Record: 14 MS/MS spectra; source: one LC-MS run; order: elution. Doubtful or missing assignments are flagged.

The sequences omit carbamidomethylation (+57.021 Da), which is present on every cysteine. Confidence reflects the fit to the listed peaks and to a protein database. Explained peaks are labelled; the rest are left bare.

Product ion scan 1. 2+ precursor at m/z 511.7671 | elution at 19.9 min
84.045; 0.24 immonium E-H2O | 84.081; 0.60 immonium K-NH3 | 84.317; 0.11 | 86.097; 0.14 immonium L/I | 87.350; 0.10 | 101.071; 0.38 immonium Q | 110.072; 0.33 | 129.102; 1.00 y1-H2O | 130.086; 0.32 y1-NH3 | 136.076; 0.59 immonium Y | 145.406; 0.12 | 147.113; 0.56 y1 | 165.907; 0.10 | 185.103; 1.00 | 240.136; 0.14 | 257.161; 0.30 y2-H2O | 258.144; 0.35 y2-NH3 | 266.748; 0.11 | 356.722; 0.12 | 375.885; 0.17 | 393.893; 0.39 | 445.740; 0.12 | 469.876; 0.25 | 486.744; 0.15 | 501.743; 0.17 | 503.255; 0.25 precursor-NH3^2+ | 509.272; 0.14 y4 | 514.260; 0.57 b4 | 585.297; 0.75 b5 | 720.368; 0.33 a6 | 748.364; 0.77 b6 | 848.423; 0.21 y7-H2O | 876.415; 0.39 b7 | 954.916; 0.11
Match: RIEDAYQK [high]
Formula: C44H71N13O15; Monoisotopic mass: 1021.5193 Da; Bonds covered: 4 of 7; Source protein: 2-oxoglutarate dehydrogenase E1 component (sucA, A0ABM5LXN8); Observed mass: 1021.520 Da

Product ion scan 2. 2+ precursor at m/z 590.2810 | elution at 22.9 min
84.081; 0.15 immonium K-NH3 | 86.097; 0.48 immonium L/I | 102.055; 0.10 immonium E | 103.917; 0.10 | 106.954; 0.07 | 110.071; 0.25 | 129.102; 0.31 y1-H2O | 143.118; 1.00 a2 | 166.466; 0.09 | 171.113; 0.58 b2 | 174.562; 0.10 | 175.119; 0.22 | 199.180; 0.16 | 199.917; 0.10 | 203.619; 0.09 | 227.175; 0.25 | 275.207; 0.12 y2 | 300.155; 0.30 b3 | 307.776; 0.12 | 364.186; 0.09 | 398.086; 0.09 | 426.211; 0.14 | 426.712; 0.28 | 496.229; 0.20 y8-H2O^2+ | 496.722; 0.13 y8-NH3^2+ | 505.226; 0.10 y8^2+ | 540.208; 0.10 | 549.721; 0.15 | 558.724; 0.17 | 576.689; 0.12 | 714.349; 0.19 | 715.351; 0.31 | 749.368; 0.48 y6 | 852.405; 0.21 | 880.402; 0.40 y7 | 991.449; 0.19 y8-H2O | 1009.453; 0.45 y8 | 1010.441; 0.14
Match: GIEMSEEEKK [fairly high]
Formula: C48H82N12O20S; Monoisotopic mass: 1178.5489 Da; Bonds covered: 4 of 9; Source protein: FMN dependent NADH:quinone oxidoreductase (azoR, A0ABM5LY00); Observed mass: 1178.547 Da

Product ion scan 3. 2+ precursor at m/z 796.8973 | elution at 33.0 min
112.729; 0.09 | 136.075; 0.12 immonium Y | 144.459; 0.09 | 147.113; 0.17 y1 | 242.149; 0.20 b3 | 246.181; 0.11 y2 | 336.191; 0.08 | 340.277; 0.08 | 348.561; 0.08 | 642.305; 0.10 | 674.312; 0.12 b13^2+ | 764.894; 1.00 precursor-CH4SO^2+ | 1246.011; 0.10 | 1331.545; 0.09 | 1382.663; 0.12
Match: GAIYEGRPNGM[+15.9949]NAVK [low]
Observed mass: 1591.780 Da

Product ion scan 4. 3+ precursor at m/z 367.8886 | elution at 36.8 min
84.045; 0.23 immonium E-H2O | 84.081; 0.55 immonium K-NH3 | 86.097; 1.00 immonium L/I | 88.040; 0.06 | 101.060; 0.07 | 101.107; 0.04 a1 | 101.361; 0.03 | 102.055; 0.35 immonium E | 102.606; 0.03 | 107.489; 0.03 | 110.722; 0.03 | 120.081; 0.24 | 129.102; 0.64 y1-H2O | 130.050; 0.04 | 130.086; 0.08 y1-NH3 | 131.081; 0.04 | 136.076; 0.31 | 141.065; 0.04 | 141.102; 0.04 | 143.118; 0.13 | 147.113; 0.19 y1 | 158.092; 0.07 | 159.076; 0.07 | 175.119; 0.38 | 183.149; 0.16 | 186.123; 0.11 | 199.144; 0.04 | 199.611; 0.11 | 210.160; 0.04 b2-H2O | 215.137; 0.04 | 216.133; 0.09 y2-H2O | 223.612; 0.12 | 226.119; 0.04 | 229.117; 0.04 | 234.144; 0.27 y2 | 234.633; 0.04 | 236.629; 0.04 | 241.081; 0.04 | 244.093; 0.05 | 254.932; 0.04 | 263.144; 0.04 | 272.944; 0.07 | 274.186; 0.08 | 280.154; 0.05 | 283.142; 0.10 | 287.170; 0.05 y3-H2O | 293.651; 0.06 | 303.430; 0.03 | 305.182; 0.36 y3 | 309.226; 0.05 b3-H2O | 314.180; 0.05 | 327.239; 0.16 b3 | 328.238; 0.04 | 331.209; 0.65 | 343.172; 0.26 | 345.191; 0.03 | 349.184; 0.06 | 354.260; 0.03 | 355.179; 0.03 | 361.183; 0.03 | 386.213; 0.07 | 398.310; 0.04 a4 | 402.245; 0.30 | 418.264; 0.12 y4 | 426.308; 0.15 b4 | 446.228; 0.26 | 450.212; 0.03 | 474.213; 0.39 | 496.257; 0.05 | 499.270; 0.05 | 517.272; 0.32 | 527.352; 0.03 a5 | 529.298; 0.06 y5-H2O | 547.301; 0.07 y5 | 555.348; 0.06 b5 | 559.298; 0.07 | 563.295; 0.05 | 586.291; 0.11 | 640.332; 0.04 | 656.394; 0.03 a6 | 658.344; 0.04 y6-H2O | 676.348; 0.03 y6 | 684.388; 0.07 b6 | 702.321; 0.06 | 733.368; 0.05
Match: KVVVEEIASK [high]
Formula: C49H88N12O16; Monoisotopic mass: 1100.6441 Da; Bonds covered: 7 of 9; Source protein: Large ribosomal subunit protein uL10 (rplJ, A0ABM5M3K1); Observed mass: 1100.644 Da
Probable co-eluting peptide: ARDMIDAGVR (3+, m/z 368.53): 175.12 = y1, 274.19 = y2, 331.21 = y3, 343.17 = b3, 402.25 = y4, 474.21 = b4, 517.27 = y5, 702.32 = b6

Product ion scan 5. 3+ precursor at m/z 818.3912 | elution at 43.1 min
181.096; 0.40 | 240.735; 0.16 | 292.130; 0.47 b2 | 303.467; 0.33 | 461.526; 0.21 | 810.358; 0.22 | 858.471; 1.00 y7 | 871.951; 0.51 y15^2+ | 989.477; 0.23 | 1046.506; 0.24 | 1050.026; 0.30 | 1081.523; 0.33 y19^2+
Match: YQANSM[+15.9949]PDDTQTKVPTIDREK [low]
Observed mass: 2452.152 Da

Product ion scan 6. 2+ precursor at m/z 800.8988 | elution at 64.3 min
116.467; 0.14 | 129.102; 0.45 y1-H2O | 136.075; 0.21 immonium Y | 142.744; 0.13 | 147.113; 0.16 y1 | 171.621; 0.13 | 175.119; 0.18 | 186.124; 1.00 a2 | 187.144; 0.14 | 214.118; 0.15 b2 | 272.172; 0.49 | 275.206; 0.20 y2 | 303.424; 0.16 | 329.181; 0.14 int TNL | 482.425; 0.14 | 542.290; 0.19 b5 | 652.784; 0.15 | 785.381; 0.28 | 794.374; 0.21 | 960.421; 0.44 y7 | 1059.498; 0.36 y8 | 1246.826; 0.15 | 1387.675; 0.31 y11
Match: NVTNLVEYDYDKK [fairly high]
Formula: C71H109N17O25; Monoisotopic mass: 1599.7781 Da; Bonds covered: 5 of 12; Source protein: Lipoprotein (BATR1942_00815, A0ABM5LTM9); Observed mass: 1599.783 Da

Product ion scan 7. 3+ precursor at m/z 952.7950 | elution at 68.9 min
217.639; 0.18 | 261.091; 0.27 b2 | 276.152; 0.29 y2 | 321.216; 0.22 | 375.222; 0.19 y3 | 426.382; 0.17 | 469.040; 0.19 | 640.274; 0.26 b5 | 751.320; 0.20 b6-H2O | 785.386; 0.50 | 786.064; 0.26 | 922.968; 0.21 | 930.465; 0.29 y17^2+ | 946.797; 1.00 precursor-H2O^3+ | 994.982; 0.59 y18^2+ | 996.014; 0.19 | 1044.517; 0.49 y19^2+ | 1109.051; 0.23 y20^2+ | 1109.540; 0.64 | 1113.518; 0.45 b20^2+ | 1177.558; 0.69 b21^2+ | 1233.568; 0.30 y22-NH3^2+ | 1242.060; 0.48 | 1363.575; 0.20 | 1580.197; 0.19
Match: EMLEHEVEASQTEGTRAEVVQQVEK [fairly high]
Formula: C118H194N34O46S; Monoisotopic mass: 2855.3607 Da; Bonds covered: 9 of 24; Source protein: 6-phospho-beta-glucosidase (BATR1942_17235, A0ABM5M2X5); Observed mass: 2855.363 Da

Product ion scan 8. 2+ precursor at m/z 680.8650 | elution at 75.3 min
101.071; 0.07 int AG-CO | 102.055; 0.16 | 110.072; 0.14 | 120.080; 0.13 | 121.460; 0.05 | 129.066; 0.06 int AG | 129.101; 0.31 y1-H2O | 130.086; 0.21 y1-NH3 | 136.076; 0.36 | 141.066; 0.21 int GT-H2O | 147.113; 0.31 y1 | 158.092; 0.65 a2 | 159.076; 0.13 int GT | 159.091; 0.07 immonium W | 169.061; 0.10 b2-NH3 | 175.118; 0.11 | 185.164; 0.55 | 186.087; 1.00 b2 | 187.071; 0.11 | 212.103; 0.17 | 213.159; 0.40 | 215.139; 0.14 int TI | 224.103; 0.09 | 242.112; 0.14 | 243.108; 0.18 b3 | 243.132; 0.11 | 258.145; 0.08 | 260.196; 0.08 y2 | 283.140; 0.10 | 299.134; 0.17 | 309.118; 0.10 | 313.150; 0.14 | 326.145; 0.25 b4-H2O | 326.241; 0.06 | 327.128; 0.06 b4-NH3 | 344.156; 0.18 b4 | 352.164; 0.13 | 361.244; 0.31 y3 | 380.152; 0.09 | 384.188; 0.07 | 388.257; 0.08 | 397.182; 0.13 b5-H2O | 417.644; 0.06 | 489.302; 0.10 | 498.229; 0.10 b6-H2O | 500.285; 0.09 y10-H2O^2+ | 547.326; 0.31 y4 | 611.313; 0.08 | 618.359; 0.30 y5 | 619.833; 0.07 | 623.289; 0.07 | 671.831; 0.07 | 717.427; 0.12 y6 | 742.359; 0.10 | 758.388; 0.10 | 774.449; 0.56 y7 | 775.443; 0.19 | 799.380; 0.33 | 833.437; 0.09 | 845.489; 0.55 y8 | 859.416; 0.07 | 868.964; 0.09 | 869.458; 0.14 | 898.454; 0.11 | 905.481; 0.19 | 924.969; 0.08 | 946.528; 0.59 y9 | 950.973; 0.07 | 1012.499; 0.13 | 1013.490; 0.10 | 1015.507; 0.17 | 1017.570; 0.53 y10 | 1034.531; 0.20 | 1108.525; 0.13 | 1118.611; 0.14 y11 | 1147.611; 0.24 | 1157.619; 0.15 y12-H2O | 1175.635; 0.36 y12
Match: NAGTATAGVAWTIK [high]
Formula: C60H97N17O19; Monoisotopic mass: 1359.7147 Da; Bonds covered: 12 of 13; Source protein: Pyrophosphatase PpaX (ppaX, A0ABN3ZEY2); Observed mass: 1359.715 Da

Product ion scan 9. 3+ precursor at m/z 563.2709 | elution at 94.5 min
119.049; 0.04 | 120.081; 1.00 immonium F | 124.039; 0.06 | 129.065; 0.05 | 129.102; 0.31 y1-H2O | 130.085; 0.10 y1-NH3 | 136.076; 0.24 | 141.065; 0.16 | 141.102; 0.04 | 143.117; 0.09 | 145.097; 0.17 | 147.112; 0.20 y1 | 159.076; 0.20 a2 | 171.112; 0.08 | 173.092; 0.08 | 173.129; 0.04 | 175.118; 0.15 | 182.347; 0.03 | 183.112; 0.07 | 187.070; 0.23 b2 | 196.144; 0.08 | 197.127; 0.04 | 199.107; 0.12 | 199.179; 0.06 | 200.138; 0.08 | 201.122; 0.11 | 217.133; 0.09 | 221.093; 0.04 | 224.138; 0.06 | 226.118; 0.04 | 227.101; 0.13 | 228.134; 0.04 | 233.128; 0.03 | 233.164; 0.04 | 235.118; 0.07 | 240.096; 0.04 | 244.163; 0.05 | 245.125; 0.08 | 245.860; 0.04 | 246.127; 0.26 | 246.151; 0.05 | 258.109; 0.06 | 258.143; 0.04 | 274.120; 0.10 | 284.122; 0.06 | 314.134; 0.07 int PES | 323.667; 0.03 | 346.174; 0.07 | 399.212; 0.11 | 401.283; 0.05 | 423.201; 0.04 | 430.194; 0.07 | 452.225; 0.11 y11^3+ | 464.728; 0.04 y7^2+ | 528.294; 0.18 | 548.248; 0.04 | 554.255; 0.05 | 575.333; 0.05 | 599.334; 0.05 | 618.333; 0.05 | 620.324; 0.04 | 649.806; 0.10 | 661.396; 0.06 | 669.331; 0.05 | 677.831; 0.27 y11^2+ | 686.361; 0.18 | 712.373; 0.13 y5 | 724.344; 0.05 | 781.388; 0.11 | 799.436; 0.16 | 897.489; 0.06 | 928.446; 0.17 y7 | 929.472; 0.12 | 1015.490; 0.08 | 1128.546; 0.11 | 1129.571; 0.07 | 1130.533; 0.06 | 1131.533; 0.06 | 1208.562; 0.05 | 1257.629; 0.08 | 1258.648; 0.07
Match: GEFPESITDHEWLK [fairly high]
Formula: C77H110N18O25; Monoisotopic mass: 1686.7890 Da; Bonds covered: 5 of 13; Source protein: Phosphoglycolate phosphatase (BATR1942_20735, A0ABM5M4H1); Observed mass: 1686.791 Da
Probable co-eluting peptide: TAEQPFTILSAPHFK (3+, m/z 562.97): 173.09 = b2, 430.19 = b4, 528.29 = y4, 686.36 = y6, 799.44 = y7

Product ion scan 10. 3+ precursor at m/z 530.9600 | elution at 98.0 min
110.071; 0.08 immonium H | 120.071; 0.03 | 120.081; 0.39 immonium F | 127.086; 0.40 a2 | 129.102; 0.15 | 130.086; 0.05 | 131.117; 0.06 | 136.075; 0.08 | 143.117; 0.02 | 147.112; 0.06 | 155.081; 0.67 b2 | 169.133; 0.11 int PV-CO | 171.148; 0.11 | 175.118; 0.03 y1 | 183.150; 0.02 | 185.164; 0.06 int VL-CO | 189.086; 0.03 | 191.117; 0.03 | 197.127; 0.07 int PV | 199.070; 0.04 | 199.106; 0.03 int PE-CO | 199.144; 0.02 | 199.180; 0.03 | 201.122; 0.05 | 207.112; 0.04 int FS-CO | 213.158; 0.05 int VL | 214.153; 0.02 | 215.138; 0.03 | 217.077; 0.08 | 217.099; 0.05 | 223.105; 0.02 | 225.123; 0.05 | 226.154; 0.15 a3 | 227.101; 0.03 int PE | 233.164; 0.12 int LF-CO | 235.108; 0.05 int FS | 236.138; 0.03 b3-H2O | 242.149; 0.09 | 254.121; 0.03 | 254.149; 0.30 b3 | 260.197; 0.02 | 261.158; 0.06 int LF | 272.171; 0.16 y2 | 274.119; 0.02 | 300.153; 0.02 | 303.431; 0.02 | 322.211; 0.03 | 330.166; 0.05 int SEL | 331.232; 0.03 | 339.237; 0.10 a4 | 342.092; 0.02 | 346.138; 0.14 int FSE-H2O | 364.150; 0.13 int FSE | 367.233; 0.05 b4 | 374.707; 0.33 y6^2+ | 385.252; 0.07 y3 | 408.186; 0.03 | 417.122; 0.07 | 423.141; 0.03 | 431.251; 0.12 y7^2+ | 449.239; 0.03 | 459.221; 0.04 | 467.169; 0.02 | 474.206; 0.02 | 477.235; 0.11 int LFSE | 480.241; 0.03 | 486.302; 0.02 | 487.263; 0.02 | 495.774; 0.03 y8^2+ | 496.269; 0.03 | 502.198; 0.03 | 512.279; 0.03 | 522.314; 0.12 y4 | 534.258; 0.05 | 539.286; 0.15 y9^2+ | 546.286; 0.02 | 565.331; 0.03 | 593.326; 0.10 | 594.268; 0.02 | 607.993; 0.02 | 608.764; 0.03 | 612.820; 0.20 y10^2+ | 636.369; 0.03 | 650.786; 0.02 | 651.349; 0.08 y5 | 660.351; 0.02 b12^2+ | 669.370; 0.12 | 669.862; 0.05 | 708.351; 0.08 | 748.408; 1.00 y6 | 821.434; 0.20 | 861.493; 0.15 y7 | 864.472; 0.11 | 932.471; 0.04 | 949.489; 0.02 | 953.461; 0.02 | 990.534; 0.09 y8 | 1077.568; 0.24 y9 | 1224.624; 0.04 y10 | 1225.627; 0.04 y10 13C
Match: GPVLFSELPEHLPR [high]
Formula: C74H115N19O20; Monoisotopic mass: 1589.8566 Da; Bonds covered: 12 of 13; Source protein: YtkD (BATR1942_13095, A0ABN3ZH54); Observed mass: 1589.858 Da
Probable co-eluting peptide: LQLDLGFEK (2+, m/z 531.80): 147.11 = y1, 242.15 = b2, 480.24 = y4, 593.33 = y5, 708.35 = y6, 821.43 = y7

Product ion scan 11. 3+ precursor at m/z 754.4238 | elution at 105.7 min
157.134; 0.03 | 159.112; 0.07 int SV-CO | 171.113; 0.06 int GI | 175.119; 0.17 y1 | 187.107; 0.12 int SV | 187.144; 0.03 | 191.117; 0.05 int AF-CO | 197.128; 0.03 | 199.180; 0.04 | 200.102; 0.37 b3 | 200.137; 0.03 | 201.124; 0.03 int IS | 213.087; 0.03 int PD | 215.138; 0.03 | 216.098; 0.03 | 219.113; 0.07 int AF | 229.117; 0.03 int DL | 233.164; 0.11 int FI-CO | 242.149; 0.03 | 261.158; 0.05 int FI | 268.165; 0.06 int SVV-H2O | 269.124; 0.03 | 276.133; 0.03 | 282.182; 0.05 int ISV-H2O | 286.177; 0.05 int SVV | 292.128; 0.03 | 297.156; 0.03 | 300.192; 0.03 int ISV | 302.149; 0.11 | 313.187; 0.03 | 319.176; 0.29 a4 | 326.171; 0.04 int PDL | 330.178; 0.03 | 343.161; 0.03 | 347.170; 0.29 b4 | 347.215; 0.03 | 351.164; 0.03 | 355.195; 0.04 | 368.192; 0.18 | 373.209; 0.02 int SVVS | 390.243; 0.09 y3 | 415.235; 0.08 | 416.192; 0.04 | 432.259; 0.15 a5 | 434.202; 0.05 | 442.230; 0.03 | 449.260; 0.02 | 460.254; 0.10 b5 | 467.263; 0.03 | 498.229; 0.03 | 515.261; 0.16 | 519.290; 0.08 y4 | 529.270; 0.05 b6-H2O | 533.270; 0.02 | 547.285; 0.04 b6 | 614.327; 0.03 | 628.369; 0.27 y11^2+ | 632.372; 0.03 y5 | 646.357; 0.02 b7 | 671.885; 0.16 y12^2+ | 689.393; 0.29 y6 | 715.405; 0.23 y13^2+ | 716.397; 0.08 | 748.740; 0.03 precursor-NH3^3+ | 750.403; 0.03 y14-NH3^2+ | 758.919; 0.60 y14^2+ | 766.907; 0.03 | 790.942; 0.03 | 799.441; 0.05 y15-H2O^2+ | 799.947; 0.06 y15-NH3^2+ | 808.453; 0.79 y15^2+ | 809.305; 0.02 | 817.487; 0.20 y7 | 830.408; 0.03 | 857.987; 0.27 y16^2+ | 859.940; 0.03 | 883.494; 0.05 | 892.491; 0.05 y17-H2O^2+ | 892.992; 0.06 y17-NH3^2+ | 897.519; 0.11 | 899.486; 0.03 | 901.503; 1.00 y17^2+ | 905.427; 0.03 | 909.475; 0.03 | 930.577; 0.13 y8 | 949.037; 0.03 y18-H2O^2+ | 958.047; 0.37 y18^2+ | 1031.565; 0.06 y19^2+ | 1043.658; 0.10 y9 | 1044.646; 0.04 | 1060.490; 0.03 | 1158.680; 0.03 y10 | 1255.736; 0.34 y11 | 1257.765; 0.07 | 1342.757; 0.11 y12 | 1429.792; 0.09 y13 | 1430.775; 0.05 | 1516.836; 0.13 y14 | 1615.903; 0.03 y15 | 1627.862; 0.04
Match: GAAFISVVSSSPDLLKGIESKR [high]
Formula: C100H169N27O32; Monoisotopic mass: 2260.2427 Da; Bonds covered: 18 of 21; Source protein: Aminopeptidase (BATR1942_04990, A0ABM5LW09); Observed mass: 2260.250 Da

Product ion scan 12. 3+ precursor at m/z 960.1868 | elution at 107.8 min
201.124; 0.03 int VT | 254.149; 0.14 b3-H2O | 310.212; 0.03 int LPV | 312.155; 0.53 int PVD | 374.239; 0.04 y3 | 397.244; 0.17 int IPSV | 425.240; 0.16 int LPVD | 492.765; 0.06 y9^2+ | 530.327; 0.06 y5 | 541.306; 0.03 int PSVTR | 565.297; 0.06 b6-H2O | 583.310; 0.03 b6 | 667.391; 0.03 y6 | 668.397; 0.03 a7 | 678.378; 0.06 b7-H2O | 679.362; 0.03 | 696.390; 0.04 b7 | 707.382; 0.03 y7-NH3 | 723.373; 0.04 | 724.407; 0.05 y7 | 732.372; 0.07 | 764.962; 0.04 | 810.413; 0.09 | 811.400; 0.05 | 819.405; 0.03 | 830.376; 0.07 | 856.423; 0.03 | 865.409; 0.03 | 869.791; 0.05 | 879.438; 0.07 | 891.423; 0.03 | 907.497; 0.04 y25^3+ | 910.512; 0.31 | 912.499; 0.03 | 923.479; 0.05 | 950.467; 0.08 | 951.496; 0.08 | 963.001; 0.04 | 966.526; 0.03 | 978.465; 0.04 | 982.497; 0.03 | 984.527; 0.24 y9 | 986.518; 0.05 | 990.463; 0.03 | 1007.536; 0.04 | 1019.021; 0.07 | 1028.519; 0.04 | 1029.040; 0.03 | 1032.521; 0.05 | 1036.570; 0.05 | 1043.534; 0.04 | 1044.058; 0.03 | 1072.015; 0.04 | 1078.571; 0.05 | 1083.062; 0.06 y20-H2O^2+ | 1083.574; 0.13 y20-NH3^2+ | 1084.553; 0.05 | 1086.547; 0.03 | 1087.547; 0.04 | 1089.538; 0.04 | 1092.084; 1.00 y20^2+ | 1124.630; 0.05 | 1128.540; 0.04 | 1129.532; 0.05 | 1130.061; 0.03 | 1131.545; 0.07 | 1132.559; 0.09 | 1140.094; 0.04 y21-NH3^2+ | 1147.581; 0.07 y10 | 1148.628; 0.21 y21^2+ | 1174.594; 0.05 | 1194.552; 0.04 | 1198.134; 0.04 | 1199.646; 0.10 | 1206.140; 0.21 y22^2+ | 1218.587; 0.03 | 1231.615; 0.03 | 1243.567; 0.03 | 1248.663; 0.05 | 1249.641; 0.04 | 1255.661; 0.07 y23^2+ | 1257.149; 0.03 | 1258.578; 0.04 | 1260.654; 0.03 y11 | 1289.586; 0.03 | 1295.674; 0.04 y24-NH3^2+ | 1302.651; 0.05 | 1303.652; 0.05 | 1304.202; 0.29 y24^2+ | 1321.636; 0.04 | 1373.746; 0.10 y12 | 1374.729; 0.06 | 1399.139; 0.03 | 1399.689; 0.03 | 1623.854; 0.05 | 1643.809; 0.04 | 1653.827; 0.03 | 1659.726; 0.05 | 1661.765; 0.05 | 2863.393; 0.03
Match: GTLPVDIPSVTRPGDILYPYGHGVNLK [high]
Formula: C132H208N34O38; Monoisotopic mass: 2877.5389 Da; Bonds covered: 14 of 26; Source protein: beta-N-acetylhexosaminidase (BATR1942_19470, A0ABM5M3L6); Observed mass: 2877.539 Da

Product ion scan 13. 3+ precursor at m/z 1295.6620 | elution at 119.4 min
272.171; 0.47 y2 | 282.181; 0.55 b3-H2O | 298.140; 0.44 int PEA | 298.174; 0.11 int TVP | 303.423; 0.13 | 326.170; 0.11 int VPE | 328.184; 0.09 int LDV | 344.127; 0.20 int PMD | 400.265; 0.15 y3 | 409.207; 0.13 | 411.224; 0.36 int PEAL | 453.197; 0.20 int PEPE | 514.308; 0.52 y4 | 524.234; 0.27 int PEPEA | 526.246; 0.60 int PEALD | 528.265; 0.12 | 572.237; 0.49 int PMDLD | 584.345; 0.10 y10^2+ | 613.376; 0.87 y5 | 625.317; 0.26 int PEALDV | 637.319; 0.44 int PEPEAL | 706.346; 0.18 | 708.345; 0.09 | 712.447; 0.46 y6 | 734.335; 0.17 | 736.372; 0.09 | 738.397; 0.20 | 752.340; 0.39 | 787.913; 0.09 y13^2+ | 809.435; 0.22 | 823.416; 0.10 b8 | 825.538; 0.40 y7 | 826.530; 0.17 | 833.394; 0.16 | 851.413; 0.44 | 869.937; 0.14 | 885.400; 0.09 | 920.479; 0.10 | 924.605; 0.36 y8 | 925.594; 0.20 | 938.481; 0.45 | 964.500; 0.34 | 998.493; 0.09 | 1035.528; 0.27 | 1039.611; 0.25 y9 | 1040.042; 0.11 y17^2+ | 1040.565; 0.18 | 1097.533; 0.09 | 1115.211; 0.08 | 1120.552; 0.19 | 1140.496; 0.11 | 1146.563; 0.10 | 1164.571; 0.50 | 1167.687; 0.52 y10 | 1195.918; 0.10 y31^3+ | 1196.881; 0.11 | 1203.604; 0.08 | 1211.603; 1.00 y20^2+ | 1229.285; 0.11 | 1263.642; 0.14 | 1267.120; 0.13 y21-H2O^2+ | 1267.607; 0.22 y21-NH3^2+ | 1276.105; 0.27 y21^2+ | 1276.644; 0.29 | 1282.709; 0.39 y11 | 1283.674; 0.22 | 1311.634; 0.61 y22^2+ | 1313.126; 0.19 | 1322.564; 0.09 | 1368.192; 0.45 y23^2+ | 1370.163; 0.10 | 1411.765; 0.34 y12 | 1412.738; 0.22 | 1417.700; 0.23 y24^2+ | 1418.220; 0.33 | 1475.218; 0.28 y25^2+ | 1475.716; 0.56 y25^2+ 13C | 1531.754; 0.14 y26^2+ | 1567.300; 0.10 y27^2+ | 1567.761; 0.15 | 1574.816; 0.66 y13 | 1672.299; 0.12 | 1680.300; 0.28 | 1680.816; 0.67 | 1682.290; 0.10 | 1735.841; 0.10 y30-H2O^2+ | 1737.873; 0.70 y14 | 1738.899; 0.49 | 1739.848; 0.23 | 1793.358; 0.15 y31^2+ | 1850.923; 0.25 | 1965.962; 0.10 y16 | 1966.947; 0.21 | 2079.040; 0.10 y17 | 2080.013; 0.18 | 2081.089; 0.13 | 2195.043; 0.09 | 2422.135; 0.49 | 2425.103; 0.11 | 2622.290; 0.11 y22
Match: VTVPEPEALDVLAEPMDLDIYYEDQDVLVVNKPR [high]
Formula: C174H274N40O58S; Monoisotopic mass: 3883.9441 Da; Bonds covered: 24 of 33; Source protein: Pseudouridine synthase (BATR1942_05525, A0ABM5LW04); Observed mass: 3883.964 Da

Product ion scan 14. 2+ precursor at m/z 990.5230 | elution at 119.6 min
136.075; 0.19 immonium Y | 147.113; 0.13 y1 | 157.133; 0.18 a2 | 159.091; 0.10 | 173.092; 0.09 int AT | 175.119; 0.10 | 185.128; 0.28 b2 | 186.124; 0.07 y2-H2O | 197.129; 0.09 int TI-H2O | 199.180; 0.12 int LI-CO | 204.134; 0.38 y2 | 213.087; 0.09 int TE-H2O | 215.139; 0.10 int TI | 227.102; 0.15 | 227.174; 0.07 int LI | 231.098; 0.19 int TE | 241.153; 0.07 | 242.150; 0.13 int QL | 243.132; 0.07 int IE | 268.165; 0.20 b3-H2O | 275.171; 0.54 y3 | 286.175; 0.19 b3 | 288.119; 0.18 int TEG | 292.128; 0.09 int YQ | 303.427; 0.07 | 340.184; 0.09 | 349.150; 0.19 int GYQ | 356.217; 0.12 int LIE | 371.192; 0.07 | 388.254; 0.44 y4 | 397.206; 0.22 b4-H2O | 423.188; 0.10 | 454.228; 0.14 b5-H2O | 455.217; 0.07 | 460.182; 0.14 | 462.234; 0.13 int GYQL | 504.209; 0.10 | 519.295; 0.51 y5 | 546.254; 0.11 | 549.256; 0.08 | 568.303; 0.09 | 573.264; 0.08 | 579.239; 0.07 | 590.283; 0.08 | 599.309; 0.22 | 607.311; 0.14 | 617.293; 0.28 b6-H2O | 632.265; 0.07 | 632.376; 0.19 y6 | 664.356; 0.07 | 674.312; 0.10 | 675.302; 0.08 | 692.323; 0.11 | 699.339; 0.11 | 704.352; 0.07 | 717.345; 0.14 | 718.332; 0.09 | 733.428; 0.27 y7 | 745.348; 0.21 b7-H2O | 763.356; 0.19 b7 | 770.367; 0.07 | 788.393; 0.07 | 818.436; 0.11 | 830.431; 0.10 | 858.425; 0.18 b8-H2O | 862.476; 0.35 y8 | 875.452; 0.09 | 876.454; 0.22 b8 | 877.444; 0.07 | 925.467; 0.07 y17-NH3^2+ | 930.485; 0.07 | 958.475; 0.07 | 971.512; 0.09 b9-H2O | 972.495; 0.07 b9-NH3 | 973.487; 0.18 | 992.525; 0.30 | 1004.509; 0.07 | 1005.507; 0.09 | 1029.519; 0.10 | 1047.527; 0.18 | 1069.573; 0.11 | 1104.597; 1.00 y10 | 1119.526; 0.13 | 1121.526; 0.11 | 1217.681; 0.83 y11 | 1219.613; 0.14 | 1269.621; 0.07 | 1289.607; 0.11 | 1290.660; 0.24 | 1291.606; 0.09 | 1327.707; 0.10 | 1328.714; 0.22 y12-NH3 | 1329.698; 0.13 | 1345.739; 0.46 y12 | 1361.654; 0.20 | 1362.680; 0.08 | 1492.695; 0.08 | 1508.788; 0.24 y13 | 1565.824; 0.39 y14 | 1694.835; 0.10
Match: LATEGYQLIEETIMLAGK [high]
Formula: C88H146N20O29S; Monoisotopic mass: 1979.0285 Da; Bonds covered: 15 of 17; Source protein: Arginine decarboxylase (BATR1942_05090, A0ABM5LW50); Observed mass: 1979.031 Da

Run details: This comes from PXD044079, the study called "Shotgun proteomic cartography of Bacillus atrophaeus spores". Sample source (organism): Bacillus atrophaeus ATCC 9372. Sample conditions: strain: ATCC 9372; material: spores; extract: SDS-PAGE single band, trypsin digest. Digested with trypsin. Run on Q Exactive HF.